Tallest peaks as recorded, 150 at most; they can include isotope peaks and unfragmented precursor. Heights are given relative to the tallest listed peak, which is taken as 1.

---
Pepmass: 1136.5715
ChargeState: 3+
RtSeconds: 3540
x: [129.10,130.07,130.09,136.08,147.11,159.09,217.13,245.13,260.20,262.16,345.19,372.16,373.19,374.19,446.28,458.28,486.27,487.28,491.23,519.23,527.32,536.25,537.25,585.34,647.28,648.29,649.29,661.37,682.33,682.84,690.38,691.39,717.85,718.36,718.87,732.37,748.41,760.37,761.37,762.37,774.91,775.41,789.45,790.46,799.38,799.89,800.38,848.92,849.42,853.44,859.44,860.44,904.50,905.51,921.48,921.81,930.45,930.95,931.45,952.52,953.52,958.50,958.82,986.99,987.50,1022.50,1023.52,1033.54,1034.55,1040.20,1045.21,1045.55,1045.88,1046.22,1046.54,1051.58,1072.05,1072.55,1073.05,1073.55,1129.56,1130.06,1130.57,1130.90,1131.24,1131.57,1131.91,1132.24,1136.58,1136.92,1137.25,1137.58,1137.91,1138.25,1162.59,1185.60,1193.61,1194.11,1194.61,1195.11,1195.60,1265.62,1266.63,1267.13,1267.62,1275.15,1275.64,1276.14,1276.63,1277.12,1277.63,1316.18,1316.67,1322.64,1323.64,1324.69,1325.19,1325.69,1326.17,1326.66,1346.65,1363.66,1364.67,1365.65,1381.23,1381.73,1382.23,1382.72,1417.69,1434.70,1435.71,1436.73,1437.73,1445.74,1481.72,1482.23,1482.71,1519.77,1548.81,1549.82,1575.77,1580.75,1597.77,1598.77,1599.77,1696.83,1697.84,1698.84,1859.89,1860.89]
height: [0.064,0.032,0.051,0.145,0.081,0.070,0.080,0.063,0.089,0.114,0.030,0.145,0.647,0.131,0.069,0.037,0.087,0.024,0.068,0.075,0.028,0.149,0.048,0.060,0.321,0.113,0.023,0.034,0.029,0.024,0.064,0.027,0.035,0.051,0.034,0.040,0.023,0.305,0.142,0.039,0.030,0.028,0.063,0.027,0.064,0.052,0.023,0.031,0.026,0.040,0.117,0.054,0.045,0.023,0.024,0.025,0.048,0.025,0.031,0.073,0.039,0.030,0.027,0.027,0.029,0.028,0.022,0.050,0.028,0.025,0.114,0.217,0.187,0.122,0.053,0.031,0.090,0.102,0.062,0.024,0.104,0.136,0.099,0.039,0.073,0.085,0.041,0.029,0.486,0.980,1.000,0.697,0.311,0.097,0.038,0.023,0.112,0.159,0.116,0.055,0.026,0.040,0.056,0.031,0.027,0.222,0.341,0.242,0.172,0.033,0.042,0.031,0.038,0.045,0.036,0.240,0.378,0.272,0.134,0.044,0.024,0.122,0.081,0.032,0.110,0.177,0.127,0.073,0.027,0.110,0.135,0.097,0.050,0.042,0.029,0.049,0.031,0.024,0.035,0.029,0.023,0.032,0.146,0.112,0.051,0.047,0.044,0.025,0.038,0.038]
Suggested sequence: [Gln->pyro-Glu]-QYPFQIVYKDGLLYVYASNEESRSQWLK (confident)
Mods: cyclisation to pyroglutamate on the N-terminus
Chemical formula: C160H231N37O46
Monoisotopic mass: 3406.6874 Da
Matched intensity: 61%
Cleavages seen: 23 of 27
Source protein: Cytoplasmic tyrosine-protein kinase BMX (BMX, P51813)
Organism: Homo sapiens
Neutral mass: 3406.693 Da
Peak labels: 373.19 [int(PFQ)] | 1325.19 [y22++ isotope] | 1275.64 [y21++ isotope] | 647.28 [b5+] | 760.37 [b6+] | 1325.69 [y22++ 2nd isotope] | 1276.14 [y21++ 2nd isotope] | 1324.69 [y22++] | 1275.15 [y21++] | 1381.73 [y23++ isotope] | 1276.63 [y21++ 3rd isotope] | 1194.11 [y20++ isotope] | 536.25 [int(YPFQ)] | 1597.77 [y13+] | 372.16 [b3+] | 136.08 [immonium Y] | 761.37 [b6+ isotope] | 1130.06 [y19++ isotope] | 1435.71 [y12+ isotope] | 374.19 [int(PFQ) isotope] | 1382.23 [y23++ 2nd isotope] | 1363.66 [y11+] | 859.44 [b7+] | 1194.61 [y20++ 2nd isotope] | 648.29 [b5+ isotope] | 1598.77 [y13+ isotope] | 1193.61 [y20++] | 1434.70 [y12+] | 1381.23 [y23++] | 1129.56 [y19++] | 1072.55 [y18++ isotope] | 1130.57 [y19++ 2nd isotope] | 1436.73 [y12+ 2nd isotope] | 1072.05 [y18++] | 260.20 [y2+] | 486.27 [int(PFQI)] | 147.11 [y1+] | 1364.67 [y11+ isotope] | 217.13 [int(PF-CO)] | 519.23 [b4+] | 159.09 [immonium W] | 446.28 [y3+] | 491.23 [a4+] | 129.10 [y1-H2O+] | 799.38 [y13++] | 245.13 [int(PF)] | 1073.05 [y18++ 2nd isotope] | 585.34 [int(PFQIV)] | 1266.63 [y21-NH3++] | 1195.11 [y20++ 3rd isotope] | 860.44 [b7+ isotope] | 799.89 [y13++ isotope] | 130.09 [y1-NH3+] | 718.36 [b12++] | 1599.77 [y13+ 2nd isotope] | 1033.54 [y8+] | 1437.73 [y12+ 3rd isotope] | 1482.23 [b25++ isotope] | 930.45 [y15++] | 537.25 [int(YPFQ) isotope] | 1696.83 [y14+] | 904.50 [y7+] | 1322.64 [b11+] | 1697.84 [y14+ isotope] | 732.37 [a6+] | 1265.62 [b10+] | 762.37 [b6+ 2nd isotope] | 1162.59 [y9+] | 1859.89 [y15+] | 1860.89 [y15+ isotope] | 1323.64 [b11+ isotope] | 1548.81 [b13+] | 717.85 [y12++] | 718.87 [b12++ isotope] | 661.37 [y5+] | 1365.65 [b23-NH3++] | 1580.75 [y13-NH3+] | 848.92 [y14++] | 1267.13 [y21-NH3++ isotope] | 931.45 [y15++ 2nd isotope] | 774.91 [b13++] | 987.50 [y16++ isotope] | 682.33 [y11++] | 1549.82 [b13+ isotope] | 1481.72 [b25++] | 1034.55 [y8+ isotope] | 775.41 [b13++ isotope] | 1022.50 [b8+] | 1417.69 [b24++] | 1267.62 [y21-NH3++ 2nd isotope] | 986.99 [y16++] | 849.42 [y14++ isotope] | 1698.84 [y14+ 2nd isotope] | 930.95 [y15++ isotope] | 1073.55 [y18++ 3rd isotope] | 682.84 [y11++ isotope] | 1346.65 [y11-NH3+] | 487.28 [int(PFQI) isotope] | 800.38 [y13++ 2nd isotope] | 649.29 [b5+ 2nd isotope] | 748.41 [int(PFQIVY)] | 905.51 [y7+ isotope]

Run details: The specimen is from Homo sapiens. Proteins were digested with trypsin. Fragmentation was done with HCD.